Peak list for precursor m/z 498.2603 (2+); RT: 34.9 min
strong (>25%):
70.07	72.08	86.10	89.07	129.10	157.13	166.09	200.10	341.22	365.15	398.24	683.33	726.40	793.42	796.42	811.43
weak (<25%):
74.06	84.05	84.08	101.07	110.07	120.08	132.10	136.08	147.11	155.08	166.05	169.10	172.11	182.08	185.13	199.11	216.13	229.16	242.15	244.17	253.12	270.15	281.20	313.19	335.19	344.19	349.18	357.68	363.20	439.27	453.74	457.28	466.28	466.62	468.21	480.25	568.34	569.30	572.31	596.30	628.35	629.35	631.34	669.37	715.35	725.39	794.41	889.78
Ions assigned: 166.09: y(1) +F, 253.12: y(2) +S, 468.21: y(4) +QS, 596.30: y(5) +K, 796.42: y(7) +LS, 200.10: b(2) +AQ, 313.19: b(3) +L, 453.74: y(8)-H2O 2+, 725.39: b(7)-H2O, 363.20: b(7)-H2O 2+, 172.11: a(2), 344.19: internal SKQ, 457.28: internal QLSK, 84.05: imm Q-NH3, 84.08: imm K-NH3, 86.10: imm L/I, 101.07: imm Q, 120.08: imm F
Best candidate: AQLSKQSSF (99%)
Molecular formula: C43H70N12O15; Calculated mass: 994.5084 Da; Precursor mass error: -2.3 ppm; Intensity explained: 36%; Bond coverage: 6 of 8; Residues whose order the peaks leave open: A1-Q2, Q6-S7

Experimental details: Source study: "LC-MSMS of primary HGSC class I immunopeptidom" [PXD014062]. The sample analysed here came from Homo sapiens. Tumor homogenized in CHAPS lysis buffer; MHC class I peptides immunoprecipitated with W6/32 antibody beads, dried; nano-LC C18 56-min gradient on Q Exactive HF, data-dependent top-20 MS/MS. The sample: material: ovarian tumor tissue; clinical group: high-grade serous ovarian carcinoma; extract: MHC class I immunoprecipitated peptides (W6/32). Enzyme: none (no digestion step). Mass spectrometer: Q Exactive HF.